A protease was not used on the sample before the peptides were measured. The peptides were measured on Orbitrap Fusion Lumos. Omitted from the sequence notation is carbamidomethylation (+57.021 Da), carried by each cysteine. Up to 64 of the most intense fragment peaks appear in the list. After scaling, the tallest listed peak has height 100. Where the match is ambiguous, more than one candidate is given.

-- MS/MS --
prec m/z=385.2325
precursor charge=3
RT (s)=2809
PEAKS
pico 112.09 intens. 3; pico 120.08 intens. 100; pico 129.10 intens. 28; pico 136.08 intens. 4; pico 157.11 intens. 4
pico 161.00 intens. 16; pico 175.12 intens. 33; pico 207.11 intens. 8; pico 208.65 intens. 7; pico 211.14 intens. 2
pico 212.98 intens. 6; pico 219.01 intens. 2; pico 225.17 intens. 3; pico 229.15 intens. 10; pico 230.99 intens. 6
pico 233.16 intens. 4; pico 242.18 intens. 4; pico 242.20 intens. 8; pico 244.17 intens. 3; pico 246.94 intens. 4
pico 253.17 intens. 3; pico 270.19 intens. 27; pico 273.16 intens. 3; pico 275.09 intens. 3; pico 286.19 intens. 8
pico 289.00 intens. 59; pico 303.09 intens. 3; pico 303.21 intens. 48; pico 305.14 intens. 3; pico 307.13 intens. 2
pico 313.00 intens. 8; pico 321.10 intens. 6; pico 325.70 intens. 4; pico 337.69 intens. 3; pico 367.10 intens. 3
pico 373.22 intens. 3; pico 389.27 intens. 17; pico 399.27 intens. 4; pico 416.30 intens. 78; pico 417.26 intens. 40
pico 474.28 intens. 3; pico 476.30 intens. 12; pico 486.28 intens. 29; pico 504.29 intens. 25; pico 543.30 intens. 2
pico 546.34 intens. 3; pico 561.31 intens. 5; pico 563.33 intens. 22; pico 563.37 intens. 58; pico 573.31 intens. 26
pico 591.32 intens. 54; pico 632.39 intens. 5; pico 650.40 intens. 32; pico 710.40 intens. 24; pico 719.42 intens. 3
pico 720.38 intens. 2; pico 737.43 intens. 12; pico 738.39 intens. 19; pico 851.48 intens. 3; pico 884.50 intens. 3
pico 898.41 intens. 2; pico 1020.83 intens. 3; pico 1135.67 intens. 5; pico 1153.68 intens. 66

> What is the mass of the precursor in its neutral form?
Taking the proton mass 1.00728 off the m/z and then multiplying by 3 gives 1152.676 Da.

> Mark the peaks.
112.09 (imm(R-NH3)) | 120.08 (imm(F)) | 157.11 (y1-H2O) | 175.12 (y1) | 208.65 (y3++) | 242.18 (internal LK) | 242.20 (a2) | 253.17 (b2-NH3) | 270.19 (b2) | 286.19 (y2-NH3) | 303.21 (y2) | 325.70 (y5++) | 389.27 (a3) | 399.27 (y3-NH3) | 416.30 (y3) | 417.26 (b3) | 476.30 (a4) | 486.28 (b4-H2O) | 504.29 (b4) | 546.34 (y4-NH3) | 563.33 (a5) | 563.37 (y4) | 573.31 (b5-H2O) | 591.32 (b5) | 632.39 (y5-H2O) | 650.40 (y5) | 710.40 (a6) | 719.42 (y6-H2O) | 720.38 (b6-H2O) | 737.43 (y6) | 738.39 (b6) | 851.48 (b7) | 884.50 (y7) | 1153.68 (parent)

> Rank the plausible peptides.
RLFSSFLKR [99%]

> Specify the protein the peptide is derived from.
Protein 4.1 (EPB41, P11171), residues 81 to 89.

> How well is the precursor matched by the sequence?
The mass error is -0.9 ppm, as the calculated m/z is 385.2329.